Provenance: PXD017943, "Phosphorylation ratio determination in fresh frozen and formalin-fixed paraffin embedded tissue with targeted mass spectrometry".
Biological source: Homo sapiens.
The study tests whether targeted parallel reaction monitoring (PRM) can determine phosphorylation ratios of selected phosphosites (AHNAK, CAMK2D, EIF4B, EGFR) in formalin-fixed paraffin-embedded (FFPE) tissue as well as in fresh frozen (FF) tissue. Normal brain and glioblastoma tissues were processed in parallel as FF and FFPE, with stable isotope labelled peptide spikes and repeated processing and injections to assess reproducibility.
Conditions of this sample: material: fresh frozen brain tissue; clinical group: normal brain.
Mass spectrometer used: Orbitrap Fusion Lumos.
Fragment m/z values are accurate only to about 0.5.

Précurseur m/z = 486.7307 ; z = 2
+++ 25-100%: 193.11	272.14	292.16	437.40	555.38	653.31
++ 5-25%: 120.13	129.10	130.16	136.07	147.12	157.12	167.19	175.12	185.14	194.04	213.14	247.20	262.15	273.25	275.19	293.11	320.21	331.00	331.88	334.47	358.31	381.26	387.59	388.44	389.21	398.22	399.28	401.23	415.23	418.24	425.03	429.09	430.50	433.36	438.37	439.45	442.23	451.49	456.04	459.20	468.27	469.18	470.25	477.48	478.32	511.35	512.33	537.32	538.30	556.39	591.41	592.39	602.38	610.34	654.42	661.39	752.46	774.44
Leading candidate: unidentified
Precursor neutral mass: 971.447 Da